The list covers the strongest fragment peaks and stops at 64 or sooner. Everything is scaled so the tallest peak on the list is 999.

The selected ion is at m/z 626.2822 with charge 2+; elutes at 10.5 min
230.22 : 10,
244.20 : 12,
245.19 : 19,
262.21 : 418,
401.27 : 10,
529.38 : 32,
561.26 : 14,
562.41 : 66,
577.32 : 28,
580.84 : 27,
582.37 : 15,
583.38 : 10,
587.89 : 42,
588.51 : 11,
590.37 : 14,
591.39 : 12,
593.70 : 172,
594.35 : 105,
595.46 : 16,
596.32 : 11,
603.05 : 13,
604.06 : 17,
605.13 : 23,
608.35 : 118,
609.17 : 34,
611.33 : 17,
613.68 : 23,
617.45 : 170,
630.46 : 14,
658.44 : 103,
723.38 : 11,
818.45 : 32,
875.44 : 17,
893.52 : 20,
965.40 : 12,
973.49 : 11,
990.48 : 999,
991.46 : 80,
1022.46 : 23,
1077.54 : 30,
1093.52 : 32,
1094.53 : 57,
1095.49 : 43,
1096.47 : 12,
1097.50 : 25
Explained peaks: b8 990.48, y2 262.21, parent-H2O++ 617.45, y5 594.35, b5 658.44, b8 13C 991.46, b4 529.38, b6 818.45, b9 1077.54, y5-NH3 577.32, b7 875.44, y5 13C 595.46
Sequence: [TMT6plex]-GGGQEC[Carbamidomethyl]GDSR
Probability correct: 99%
Mods: a TMT 6/10/11-plex tag on the N-terminus and carbamidomethylation on C6
Elemental formula: C44[13C]4H79N16[15N]O20S
Calculated monoisotopic mass: 1250.5513 Da
Precursor error: -1.1 ppm
Share of listed intensity explained: 68%
Cleavages seen: 6 of 9
From protein: Zinc finger ZZ-type and EF-hand domain-containing protein 1 (ZZEF1, O43149)
Protein's organism: Homo sapiens
Precursor neutral mass: 1250.550 Da
Stretches of unproven order: G1-Q4

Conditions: Biological source: Homo sapiens. The enzyme used for digestion was trypsin. Setup: Orbitrap Fusion Lumos, CID. Fragment tolerance: 0.5 m/z.